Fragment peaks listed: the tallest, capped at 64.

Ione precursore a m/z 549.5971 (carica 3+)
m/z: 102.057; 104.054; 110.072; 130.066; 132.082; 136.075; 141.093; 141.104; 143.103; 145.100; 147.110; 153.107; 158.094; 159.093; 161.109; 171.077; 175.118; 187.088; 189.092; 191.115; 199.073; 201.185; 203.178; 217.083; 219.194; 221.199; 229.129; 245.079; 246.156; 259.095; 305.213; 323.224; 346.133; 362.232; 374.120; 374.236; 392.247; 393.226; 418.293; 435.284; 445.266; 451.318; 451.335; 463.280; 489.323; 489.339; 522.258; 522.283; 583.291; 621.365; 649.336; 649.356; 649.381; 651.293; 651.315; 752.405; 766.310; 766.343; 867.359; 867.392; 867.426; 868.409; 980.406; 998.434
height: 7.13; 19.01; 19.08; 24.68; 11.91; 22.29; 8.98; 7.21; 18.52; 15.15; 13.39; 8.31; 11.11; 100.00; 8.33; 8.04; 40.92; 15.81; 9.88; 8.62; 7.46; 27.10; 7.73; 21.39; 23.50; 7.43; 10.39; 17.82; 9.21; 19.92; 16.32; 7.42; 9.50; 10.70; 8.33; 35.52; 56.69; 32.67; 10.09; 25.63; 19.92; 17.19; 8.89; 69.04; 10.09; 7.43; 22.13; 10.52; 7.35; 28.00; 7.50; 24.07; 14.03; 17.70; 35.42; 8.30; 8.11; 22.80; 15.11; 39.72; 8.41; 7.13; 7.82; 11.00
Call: (itraq8)-SAWMTDEEFAR (99%)
Calculated mass: 1645.7713 Da; Share of listed intensity explained: 58%; Bond coverage: 10 of 10; Order taken from the database: none
Peak assignments: imm. W 159.093; b2 463.280; b1 392.247; y1 175.118; y7 867.392; y5 651.315; y3 393.226; a3 621.365; a2 435.284; b3 649.356; y6 766.343; y4 522.258; int(TD) 217.083; int(EE) 259.095; b2-H2O 445.266; imm. M 104.054; int(DE) 245.079; intact tag 305.213; y1-NH3 158.094; y8 998.434; y2-NH3 229.129; y2 246.156; int(DEE) 374.120; y8-H2O 980.406; int(TD-H2O) 199.073; imm. E 102.057

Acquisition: The sample is from Arachis hypogaea. Sample conditions: run type: fraction series; material: shell; extract: high-pH reversed-phase peptide fraction; itraq channels: mixed treatment conditions. The digesting enzyme was trypsin. The instrument in this experiment was TripleTOF 5600.